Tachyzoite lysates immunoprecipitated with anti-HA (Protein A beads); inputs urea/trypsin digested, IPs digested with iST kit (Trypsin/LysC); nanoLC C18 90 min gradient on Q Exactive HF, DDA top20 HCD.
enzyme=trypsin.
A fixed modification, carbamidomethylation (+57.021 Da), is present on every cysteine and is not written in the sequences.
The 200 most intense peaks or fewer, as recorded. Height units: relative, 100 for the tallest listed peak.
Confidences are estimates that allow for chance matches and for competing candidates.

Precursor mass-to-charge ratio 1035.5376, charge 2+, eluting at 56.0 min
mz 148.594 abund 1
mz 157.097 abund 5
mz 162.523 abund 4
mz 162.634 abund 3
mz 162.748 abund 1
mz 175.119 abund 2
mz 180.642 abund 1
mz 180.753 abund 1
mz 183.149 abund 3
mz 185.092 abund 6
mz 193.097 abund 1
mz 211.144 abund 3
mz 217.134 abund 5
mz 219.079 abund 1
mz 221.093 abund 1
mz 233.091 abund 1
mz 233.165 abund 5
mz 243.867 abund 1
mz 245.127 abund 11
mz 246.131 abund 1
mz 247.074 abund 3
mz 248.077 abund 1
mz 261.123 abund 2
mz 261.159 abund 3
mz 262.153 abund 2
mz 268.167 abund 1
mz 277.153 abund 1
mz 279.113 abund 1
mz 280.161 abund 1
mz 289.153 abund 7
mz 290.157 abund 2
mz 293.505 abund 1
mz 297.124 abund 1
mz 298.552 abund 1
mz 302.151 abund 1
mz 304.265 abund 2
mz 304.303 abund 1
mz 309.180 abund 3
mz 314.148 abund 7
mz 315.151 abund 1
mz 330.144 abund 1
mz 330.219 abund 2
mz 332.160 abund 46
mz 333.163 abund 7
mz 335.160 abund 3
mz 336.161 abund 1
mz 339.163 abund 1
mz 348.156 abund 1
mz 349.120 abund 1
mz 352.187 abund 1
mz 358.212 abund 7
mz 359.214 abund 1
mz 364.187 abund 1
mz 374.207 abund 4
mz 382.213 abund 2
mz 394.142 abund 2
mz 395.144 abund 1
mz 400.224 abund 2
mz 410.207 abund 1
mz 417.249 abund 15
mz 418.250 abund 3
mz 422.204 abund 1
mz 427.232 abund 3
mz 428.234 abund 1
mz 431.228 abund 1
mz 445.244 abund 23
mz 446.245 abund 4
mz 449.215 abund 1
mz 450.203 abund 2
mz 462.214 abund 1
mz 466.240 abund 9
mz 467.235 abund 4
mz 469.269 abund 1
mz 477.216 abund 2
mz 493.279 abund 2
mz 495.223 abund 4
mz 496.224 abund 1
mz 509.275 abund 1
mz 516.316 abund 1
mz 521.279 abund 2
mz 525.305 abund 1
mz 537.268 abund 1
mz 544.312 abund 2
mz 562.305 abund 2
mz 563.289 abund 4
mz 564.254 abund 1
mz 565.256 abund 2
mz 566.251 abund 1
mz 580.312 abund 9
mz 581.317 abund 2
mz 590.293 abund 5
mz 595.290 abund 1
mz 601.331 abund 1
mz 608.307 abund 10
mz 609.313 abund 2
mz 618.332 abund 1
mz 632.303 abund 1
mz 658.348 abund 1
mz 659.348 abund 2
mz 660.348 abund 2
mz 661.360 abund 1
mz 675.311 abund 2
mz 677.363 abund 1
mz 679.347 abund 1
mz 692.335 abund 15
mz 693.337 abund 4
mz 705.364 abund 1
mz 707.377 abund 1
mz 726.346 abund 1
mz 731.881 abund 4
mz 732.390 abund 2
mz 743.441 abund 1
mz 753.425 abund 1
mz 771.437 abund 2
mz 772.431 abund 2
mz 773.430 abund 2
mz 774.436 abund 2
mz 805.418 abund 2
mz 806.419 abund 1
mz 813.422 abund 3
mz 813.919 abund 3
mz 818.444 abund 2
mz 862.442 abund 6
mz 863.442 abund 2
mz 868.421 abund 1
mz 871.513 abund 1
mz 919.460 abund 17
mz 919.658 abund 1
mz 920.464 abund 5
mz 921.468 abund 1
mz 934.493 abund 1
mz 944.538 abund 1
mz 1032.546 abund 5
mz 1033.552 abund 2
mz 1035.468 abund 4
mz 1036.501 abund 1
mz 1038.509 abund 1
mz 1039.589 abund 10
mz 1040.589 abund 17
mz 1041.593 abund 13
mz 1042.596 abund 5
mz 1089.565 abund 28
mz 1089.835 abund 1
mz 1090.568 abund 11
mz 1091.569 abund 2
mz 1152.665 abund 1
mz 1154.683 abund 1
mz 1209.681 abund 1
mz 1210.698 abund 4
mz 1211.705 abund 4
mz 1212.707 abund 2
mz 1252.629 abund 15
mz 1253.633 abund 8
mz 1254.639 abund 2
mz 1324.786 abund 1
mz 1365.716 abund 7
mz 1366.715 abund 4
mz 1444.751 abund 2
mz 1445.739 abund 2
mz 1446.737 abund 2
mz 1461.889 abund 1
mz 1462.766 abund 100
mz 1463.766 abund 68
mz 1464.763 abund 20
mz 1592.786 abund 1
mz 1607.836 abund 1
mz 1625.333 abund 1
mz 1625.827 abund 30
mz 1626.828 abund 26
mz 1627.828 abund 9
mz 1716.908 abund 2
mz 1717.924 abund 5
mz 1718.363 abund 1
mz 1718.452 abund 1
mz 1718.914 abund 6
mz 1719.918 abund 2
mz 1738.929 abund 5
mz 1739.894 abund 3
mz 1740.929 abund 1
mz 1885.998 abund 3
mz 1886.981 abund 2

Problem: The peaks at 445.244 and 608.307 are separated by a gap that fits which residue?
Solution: gap=163.063; residue=tyrosine (Y); residue mass=163.063

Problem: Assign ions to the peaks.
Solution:
175.119: y1
262.153: y2
466.240: y4
692.335: y6
805.418: y7
862.442: y8
919.460: y9
1032.546: y10
1089.565: y11
1252.629: y12
1365.716: y13
1462.766: y14
731.881: y14++
1625.827: y15
813.422: y15++
1738.929: y16
1885.998: y17
185.092: b2
332.160: b3
445.244: b4
608.307: b5
705.364: b6
818.444: b7
245.127: y2-NH3
449.215: y4-NH3
675.311: y6-NH3
1444.751: y14-H2O
934.493: y17-H2O++
314.148: b3-H2O
427.232: b4-H2O
590.293: b5-H2O
157.097: a2
417.249: a4
580.312: a5
677.363: a6
183.149: int. PL-CO
193.097: int. YG-CO
211.144: int. PL
221.093: int. YG
233.165: int. FI-CO
261.123: int. YP
261.159: int. FI
268.167: int. GLP
277.153: int. IY
358.212: int. PFI
374.207: int. IYP
431.228: int. PLYG
521.279: int. PFIY
537.268: int. YPLY
544.312: int. PLYGL
601.331: int. PLYGLG
246.131: y2-NH3 M+1
315.151: b3-H2O M+1
333.163: b3 M+1
359.214: int. PFI M+1
418.250: a4 M+1
428.234: b4-H2O M+1
446.245: b4 M+1
581.317: a5 M+1
609.313: b5 M+1
693.337: y6 M+1
806.419: y7 M+1
813.919: y15++ M+1
863.442: y8 M+1
920.464: y9 M+1
921.468: y9 M+2
1033.552: y10 M+1
1090.568: y11 M+1
1091.569: y11 M+2
1253.633: y12 M+1
1254.639: y12 M+2
1366.715: y13 M+1
1463.766: y14 M+1
1464.763: y14 M+2
1626.828: y15 M+1
1627.828: y15 M+2

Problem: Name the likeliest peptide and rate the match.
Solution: SPFIYPLYGLGGLPEGFSR 99%

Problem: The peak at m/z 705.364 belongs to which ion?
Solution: It is b6 at m/z 705.364: the first 6 residues (SPFIYP), charge 1+.

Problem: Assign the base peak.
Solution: m/z 1462.766 is assigned as y14, that is, the last 14 residues (PLYGLGGLPEGFSR), charge 1+.

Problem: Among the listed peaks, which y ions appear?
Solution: y1, y2, y4, y6, y7, y8, y9, y10, y11, y12, y13, y14, y15, y16 and y17.